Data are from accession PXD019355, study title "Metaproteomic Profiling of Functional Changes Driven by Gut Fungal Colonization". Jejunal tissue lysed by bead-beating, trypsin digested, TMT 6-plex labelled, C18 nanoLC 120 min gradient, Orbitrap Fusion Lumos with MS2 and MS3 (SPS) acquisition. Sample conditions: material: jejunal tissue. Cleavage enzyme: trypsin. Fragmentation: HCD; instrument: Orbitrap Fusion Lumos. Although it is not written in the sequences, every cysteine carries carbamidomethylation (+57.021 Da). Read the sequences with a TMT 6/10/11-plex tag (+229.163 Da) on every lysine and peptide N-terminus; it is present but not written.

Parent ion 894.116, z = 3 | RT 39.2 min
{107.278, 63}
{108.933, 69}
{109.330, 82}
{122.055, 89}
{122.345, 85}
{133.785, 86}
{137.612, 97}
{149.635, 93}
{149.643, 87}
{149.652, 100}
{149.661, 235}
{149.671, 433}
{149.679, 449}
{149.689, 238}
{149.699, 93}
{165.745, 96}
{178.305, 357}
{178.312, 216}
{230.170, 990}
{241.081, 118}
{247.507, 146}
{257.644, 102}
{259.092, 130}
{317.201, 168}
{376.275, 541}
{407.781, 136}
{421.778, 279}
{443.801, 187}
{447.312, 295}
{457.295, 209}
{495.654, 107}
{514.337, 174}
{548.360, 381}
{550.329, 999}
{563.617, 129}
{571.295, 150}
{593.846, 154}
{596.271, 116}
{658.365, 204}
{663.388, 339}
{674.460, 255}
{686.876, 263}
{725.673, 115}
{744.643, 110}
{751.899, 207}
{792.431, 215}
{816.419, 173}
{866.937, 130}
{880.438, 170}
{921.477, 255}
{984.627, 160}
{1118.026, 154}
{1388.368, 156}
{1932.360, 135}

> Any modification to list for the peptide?
No, nothing to report.

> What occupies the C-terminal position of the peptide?
That is lysine (K).

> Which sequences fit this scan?
SKPAAADSEGEEEEEDTAK
Estimated confidence: firm

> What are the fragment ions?
376.275 [y1+ +K] | 447.312 [y2+ +A] | 548.360 [y3+ +T] | 663.388 [y4+ +D] | 792.431 [y5+ +E] | 921.477 [y6+ +E] | 317.201 [b1+ +S] | 674.460 [b2+ +K] | 421.778 [b4++ +PA] | 457.295 [b5++ +A] | 984.627 [b6+ +A] | 550.329 [b7++ +D] | 593.846 [b8++ +S] | 658.365 [b9++ +E] | 686.876 [b10++ +G] | 880.438 [b13++ +EEE] | 241.081 [EE-H2O internal] | 259.092 [EE internal] | 230.170 [cleaved tag]

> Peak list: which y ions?
y1, y2, y3, y4, y5 and y6.

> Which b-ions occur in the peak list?
b1, b2, b4, b5, b6, b7, b8, b9, b10 and b13.

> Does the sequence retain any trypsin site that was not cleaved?
None were missed.

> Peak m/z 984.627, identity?
m/z 984.627, ion b6+, the first 6 residues (SKPAAA), charge 1+.